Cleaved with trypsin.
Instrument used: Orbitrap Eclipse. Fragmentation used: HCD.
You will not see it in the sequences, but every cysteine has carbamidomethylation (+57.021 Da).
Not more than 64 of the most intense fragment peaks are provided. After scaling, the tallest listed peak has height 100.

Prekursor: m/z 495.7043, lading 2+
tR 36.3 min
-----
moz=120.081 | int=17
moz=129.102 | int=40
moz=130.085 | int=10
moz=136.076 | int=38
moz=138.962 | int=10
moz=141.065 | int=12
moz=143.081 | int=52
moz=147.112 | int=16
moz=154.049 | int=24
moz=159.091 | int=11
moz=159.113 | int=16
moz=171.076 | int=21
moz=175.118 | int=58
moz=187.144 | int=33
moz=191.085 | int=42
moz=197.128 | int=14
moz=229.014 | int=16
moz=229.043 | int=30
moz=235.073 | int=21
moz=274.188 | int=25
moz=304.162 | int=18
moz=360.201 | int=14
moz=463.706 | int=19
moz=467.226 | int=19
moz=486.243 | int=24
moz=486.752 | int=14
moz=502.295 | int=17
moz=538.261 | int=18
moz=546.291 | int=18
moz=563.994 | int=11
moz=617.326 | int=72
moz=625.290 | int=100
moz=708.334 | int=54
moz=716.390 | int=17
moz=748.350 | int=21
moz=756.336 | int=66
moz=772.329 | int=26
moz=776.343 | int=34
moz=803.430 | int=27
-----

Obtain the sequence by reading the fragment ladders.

The precursor ion at m/z 495.7043 carries charge 2+, so its neutral mass is 989.394 Da.

y series, read from the C-terminus, starting from water plus a proton (19.018):
y1 175.118: +156.100 = R
y2 304.162: +129.044 = E
y3 467.226: +163.064 = Y
y4 538.261: +71.035 = A
y5 625.290: +87.029 = S
y6 756.336: +131.046 = M
What is left from the last y ion to MH+: 234.07 = a gap that could be M(+15.99) + S

Combined: [234.07 Da]MSAYER. These steps give only the mass of each gap.

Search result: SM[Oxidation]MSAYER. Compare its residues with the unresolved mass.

SM[Oxidation] accounts for the 234.07 gap (calc. 234.067).
The whole peptide comes to 989.395 Da, against 989.394 measured.

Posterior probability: 0.98
Explained peaks: imm(Y) (136.076), b2-CH4SO+ (171.076), y1+ (175.118), b2+ (235.073), y2+ (304.162), prec-CH4SO++ (463.706), y3+ (467.226), y4+ (538.261), y5+ (625.290), y6+ (756.336)